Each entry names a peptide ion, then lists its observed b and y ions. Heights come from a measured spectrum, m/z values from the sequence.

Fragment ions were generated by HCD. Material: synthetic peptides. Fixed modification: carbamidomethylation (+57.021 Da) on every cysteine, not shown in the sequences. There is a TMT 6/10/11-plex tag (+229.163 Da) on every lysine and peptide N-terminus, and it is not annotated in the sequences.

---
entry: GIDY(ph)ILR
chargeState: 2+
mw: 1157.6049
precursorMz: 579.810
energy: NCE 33
mz_values: [175.119, 287.192, 288.203, 400.276, 401.287, 515.303, 644.317, 758.332, 759.344, 871.416, 872.428, 984.500]
intensity_values: [100, 6, 8, 7, 5, 52, 27, 36, 19, 42, 26, 31]
assignment: ["y1", "b1", "y2", "b2", "y3", "b3", "y4", "b4", "y5", "b5", "y6", "b6"]

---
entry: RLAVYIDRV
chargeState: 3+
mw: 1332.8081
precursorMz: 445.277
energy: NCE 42
mz_values: [118.086, 193.639, 250.181, 274.187, 285.700, 335.234, 386.271, 389.214, 416.766, 473.308, 502.298, 530.821, 570.393, 665.362, 669.461, 764.430, 832.524, 835.467, 948.551]
intensity_values: [13, 83, 11, 87, 43, 47, 19, 36, 94, 23, 57, 85, 19, 100, 36, 15, 34, 11, 9]
assignment: ["y1", "b1^2+", "b2^2+", "y2", "b3^2+", "b4^2+", "b1", "y3", "b5^2+", "b6^2+", "y4", "b7^2+", "b3", "y5", "b4", "y6", "b5", "y7", "y8"]

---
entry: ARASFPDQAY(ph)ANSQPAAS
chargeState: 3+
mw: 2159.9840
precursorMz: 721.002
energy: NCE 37
mz_values: [106.050, 177.087, 248.124, 301.207, 345.177, 457.308, 473.235, 487.766, 551.796, 587.314, 615.378, 708.829, 744.348, 762.446, 801.369, 844.885, 908.914, 974.526, 1102.584, 1173.621]
intensity_values: [2, 7, 4, 3, 59, 6, 4, 53, 45, 100, 5, 99, 49, 28, 71, 23, 25, 25, 5, 4]
assignment: ["y1", "y2", "y3", "b1", "y4", "b2", "y5", "b7^2+", "b8^2+", "b9^2+", "b4", "b10^2+", "b11^2+", "b5", "b12^2+", "b13^2+", "b14^2+", "b7", "b8", "b9"]

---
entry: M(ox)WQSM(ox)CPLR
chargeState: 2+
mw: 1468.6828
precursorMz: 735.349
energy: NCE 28
mz_values: [175.119, 377.206, 385.256, 545.286, 563.285, 691.344, 692.322, 778.376, 779.354, 907.412, 925.411, 1085.442, 1093.492]
intensity_values: [100, 94, 49, 20, 16, 49, 26, 13, 33, 24, 14, 27, 39]
assignment: ["y1", "b1", "y3", "y4", "b2", "b3", "y5", "b4", "y6", "y7", "b5", "b6", "y8"]

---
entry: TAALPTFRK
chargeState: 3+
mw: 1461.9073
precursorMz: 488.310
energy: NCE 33
mz_values: [266.692, 331.218, 340.226, 376.276, 390.750, 402.255, 439.276, 473.292, 495.819, 531.337, 544.327, 566.856, 586.376, 784.477, 877.546, 1061.667]
intensity_values: [3, 17, 11, 39, 2, 17, 17, 100, 8, 21, 19, 38, 96, 7, 12, 2]
assignment: ["y2^2+", "b1", "y3^2+", "y1", "y4^2+", "b2", "y5^2+", "b3", "y6^2+", "y7^2+", "b8^2+", "y8^2+", "b4", "b6", "y5", "y7"]